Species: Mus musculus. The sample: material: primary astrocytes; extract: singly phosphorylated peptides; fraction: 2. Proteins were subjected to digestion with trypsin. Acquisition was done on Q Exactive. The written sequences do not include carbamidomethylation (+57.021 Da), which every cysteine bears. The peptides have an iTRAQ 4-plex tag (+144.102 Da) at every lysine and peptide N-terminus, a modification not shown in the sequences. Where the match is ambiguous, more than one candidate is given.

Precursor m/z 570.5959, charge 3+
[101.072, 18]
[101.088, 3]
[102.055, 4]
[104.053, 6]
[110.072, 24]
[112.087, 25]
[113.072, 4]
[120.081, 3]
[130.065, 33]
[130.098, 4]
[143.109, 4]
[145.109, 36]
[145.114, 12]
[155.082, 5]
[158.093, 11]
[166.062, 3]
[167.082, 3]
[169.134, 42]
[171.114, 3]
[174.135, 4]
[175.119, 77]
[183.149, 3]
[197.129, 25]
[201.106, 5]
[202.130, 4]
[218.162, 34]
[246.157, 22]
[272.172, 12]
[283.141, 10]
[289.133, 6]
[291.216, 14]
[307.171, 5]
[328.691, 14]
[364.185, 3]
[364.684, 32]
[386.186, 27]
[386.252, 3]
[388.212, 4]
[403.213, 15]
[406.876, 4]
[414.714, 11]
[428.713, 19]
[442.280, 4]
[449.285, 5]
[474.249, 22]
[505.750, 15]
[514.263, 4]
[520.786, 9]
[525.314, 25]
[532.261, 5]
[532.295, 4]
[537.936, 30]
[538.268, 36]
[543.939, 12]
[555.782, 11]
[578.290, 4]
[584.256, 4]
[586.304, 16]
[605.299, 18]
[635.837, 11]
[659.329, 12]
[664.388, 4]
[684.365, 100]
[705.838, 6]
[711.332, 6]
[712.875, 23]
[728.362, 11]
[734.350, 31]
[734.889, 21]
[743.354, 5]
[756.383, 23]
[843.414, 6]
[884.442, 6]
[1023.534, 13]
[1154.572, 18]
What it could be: {"GWS[+79.9663]RDQPGQAPMR": "99%"}
Modified residues: phosphorylation on S3
Elemental formula: C66[13C]3H109N23[15N]O23PS
Calculated mass: 1708.7627 Da
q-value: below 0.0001
Protein match: Ral GTPase-activating protein subunit alpha-1 (Ralgapa1, Q6GYP7)
Position in protein: 718-730
Taxon: Mus musculus
Order not fixed by the main ion series: R4-D5, G8-Q9, P11-M12
Assignments: 101.072: imm Q; 104.053: imm M; 112.087: imm R-NH3; 145.109: whole tag; 158.093: y1-NH3; 174.135: a1; 175.119: y1; 202.130: b1; 283.141: internal QPG; 289.133: y2-NH3; 307.171: b4-H3PO4^2; 364.684: b5-H3PO4^2; 386.186: y3-NH3; 388.212: b2; 403.213: y3; 428.713: b6-H3PO4^2; 474.249: y4; 505.750: b8-H3PO4^2; 537.936: precursor-H3PO4^3; 538.268: precursor-H3PO4^3 isotope; 578.290: y10^2; 605.299: b10-H3PO4^2; 659.329: y6; 705.838: y12-H3PO4^2; 728.362: b5-H3PO4; 756.383: y7; 884.442: y8